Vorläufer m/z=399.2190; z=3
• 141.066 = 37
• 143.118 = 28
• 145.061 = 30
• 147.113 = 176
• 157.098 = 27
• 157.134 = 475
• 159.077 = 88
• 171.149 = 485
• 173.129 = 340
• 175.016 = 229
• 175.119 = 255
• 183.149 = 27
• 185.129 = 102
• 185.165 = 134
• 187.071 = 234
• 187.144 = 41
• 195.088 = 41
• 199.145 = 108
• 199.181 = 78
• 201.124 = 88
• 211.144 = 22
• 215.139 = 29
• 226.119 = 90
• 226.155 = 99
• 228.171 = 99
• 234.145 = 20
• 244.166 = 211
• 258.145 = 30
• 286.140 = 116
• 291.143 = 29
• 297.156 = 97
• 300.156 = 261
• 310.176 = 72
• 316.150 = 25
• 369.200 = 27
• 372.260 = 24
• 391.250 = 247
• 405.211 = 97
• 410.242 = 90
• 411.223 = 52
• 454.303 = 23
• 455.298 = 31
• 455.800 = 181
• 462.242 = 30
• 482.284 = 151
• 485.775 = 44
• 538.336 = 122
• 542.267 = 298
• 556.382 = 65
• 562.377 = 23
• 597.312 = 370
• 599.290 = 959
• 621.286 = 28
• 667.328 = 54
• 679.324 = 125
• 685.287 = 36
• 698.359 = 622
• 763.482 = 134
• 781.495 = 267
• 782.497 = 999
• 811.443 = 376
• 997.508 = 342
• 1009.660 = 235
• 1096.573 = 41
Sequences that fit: {"VVGELVGHTER": "99%"}
Modifications: none
Molecular formula: C51H86N16O17
Intensity explained: 40%
Cleavages seen: 8 of 10
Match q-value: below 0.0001
Protein's organism: Mus musculus
Precursor neutral mass: 1194.635 Da
Stretches of unproven order: G3-E4, T9-E10
Annotation:
ion	m/z
y5	599.29
y6	698.36
a2	171.15
y7	811.44
y9	997.51
y4	542.27
internal GEL	300.16
y1	175.12
internal VGE	286.14
b2	199.15
a3	228.17
y3	405.21
y10	1096.57
y5-H2O++	291.14

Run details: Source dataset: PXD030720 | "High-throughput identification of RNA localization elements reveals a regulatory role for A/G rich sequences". Derived from Mus musculus. The study identifies RNA sequence elements in mouse 3′ UTRs that direct transcripts to neurites, using a massively parallel reporter assay in neuronal cell lines. Proteins binding the identified localization elements were found by pull-down with desthiobiotinylated RNA probes from lysates of differentiated CAD or N2a cells, followed by LC-MS/MS. The sample: material: RNA pull-down eluate from differentiated neuronal cell lysate; extract: desthiobiotinylated RNA affinity purification. The proteins were cleaved with trypsin. Instrument: Q Exactive HF. Peaks come from MaxQuant's processed lists, in which most multiply charged fragments are given as 1+.